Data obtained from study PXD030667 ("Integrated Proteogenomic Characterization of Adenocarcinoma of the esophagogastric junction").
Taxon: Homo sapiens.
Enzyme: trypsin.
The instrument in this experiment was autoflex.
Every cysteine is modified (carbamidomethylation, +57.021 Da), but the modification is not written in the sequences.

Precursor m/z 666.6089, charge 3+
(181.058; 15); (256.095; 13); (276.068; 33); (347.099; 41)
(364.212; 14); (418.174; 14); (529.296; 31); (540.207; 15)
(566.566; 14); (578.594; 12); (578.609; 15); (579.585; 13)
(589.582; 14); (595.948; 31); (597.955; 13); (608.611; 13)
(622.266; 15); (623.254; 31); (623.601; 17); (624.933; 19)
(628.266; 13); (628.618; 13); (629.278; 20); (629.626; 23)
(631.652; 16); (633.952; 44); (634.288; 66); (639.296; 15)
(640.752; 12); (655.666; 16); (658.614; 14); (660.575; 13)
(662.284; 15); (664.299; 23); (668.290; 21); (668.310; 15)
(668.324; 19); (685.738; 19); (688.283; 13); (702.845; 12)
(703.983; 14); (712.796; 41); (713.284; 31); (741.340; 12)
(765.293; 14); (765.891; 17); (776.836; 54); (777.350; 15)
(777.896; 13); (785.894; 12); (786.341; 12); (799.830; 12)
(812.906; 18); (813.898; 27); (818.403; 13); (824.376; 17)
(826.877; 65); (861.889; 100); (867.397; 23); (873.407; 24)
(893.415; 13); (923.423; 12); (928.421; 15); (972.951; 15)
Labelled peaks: y5 = 529.296; y12²⁺ = 712.796; y13²⁺ +K = 776.836; y15²⁺ +AV = 861.889; b3 +DCA = 347.099; b11²⁺ = 685.738; y15-H3PO4²⁺ = 812.906; precursor-H3PO4³⁺ = 633.952; precursor-H3PO4³⁺+i = 634.288
Assignment: DCAVKPCQS[Phospho]DEVPDGIK (0.90)
Mods: phosphorylation on S9; Molecular formula: C78H129N22O33PS2; Calculated mass: 1996.8271 Da; Mass error: -11.1 ppm; Matched intensity: 30%; Backbone bonds with an ion: 6 of 16; Protein match: ERO1-like protein alpha (ERO1A, Q96HE7); Species: Homo sapiens; Measured neutral mass: 1996.805 Da